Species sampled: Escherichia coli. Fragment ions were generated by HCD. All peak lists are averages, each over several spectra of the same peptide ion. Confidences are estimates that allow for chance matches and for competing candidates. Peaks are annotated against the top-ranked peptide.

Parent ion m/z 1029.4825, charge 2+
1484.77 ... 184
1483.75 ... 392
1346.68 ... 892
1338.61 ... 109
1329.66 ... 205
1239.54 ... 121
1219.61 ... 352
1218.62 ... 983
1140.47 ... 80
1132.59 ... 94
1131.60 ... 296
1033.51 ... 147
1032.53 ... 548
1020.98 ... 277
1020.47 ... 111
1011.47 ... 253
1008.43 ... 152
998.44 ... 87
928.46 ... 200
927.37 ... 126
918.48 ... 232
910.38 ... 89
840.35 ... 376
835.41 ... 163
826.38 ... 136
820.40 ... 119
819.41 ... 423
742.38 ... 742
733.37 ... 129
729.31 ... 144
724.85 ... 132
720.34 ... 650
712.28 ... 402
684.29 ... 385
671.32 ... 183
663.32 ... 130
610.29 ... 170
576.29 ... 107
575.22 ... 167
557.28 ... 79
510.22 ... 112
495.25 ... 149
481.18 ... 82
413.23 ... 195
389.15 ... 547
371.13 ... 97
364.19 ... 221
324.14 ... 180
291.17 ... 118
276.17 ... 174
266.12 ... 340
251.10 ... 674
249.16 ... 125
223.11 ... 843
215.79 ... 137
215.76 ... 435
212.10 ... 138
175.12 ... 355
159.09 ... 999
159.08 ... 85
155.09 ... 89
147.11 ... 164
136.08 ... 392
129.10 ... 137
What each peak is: {"imm(Y)": 136.08, "imm(W)": 159.09, "y1": 175.12, "int(SY-28)": 223.11, "int(SY)": 251.10, "int(HQ)": 266.12, "y2": 276.17, "int(WH)": 324.14, "b3-18": 371.13, "b3": 389.15, "y3": 413.23, "int(WWH)": 510.22, "b4": 575.22, "y4": 576.29, "y5": 663.32, "a5": 684.29, "b5": 712.28, "y6": 720.34, "y13-18^2": 733.37, "y13^2": 742.38, "y7": 819.41, "y14^2": 835.41, "b6": 840.35, "y8": 918.48, "b7": 927.37, "y15^2": 928.46, "b8-18": 1008.43, "precursor-18^2": 1020.47, "precursor-17^2": 1020.98, "y9": 1032.53, "y9 isotope": 1033.51, "y10": 1131.60, "y10 isotope": 1132.59, "b9": 1140.47, "y11": 1218.62, "y11 isotope": 1219.61, "b10": 1239.54, "y12-17": 1329.66, "b11": 1338.61, "y12": 1346.68, "y13": 1483.75, "y13 isotope": 1484.77}
Putative peptide: SDWWHQSVNVVGSYHTR
Match confidence: 99%
Molecular formula: C92H128N28O27; Monoisotopic mass: 2056.9504 Da; Backbone bonds with an ion: 15 of 16; Protein match: Nucleoside-specific channel-forming protein Tsx (tsx, P0A927); Residues: 32-48; Organism: Escherichia coli; Residues whose order the peaks leave open: S1-D2